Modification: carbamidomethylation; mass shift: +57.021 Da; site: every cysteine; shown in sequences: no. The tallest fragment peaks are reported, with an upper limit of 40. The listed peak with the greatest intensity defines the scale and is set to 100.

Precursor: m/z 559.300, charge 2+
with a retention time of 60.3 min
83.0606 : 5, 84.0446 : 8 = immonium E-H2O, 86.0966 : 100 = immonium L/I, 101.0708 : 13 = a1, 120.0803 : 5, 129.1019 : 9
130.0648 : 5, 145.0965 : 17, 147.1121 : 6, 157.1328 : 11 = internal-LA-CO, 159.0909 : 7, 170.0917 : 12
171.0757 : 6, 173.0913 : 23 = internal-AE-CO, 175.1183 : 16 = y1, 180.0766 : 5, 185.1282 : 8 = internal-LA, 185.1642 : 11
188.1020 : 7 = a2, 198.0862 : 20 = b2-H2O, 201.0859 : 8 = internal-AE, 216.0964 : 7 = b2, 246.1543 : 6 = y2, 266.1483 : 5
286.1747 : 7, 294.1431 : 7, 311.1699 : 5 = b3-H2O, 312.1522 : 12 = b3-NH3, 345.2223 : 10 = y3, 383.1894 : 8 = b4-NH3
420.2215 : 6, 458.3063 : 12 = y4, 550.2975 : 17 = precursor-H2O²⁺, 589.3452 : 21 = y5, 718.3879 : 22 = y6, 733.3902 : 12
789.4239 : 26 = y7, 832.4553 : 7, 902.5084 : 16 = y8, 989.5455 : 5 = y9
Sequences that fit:
- QSLAEMIVAR | probable
Chemical formula: C47H84N14O15S
Matched intensity: 74%
Cleavages seen: 9 of 9
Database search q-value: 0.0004
Protein: Tyrosine--tRNA ligase (tyrS, A0A0K2GCB0)
Protein positions: 285-294
Precursor neutral mass: 1116.585 Da
Residues the ladder does not order: none

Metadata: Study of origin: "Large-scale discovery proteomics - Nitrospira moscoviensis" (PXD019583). Sample from Nitrospira moscoviensis. Recorded for this sample: run type: fraction series; strain: M-1; genome: NZ_CP011801.1; material: cells; medium: NOB mineral salts medium with nitrite; setting: membrane bioreactor, steady state; extract: soluble protein fraction, high pH reversed-phase fractionated; fraction: high pH fraction 5. The digesting enzyme was trypsin. Acquisition instrument: Q Exactive.